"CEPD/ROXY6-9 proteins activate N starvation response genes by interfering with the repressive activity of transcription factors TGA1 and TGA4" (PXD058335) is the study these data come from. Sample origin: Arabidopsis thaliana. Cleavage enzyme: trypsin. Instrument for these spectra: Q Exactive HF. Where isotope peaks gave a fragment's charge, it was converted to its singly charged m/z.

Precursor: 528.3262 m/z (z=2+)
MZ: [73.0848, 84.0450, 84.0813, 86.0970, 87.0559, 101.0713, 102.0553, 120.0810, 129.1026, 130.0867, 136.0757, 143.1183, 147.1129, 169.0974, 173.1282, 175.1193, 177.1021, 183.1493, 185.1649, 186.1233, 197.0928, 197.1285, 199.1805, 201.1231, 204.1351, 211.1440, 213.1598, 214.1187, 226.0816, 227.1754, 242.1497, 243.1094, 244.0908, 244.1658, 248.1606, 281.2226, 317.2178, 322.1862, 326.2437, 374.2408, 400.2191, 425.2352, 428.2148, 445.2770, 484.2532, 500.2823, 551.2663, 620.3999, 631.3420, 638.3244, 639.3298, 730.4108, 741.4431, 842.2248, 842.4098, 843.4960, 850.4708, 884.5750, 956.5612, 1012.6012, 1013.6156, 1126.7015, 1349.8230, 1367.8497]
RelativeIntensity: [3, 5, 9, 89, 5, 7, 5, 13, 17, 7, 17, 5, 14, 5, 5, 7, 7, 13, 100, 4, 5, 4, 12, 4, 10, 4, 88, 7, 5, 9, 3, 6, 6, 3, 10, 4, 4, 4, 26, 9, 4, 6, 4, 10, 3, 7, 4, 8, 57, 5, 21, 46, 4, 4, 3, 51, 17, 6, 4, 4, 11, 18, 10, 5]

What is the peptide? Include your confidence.
VLLVGEAGIGK
Confidence: firm, 99%
Other contenders: none found

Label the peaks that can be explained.
ion	m/z
imm(E-H2O)	84.0450
imm(K-NH3)	84.0813
imm(L/I)	86.0970
imm(E)	102.0553
y1-H2O	129.1026
y1-NH3	130.0867
y1	147.1129
a2	185.1649
y2-H2O	186.1233
internal LL-CO	199.1805
y2	204.1351
b2	213.1598
internal LL	227.1754
internal AGI	242.1497
y3	317.2178
b3	326.2437
y4	374.2408
y5	445.2770
y7	631.3420
y8	730.4108
y9	843.4960

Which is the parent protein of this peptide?
Probable disease resistance protein At5g45510 (At5g45510, Q8VZC7), residues 45 to 55.

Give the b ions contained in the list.
b2 and b3.

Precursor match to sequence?
Theoretical m/z 528.3266; mass error -0.8 ppm.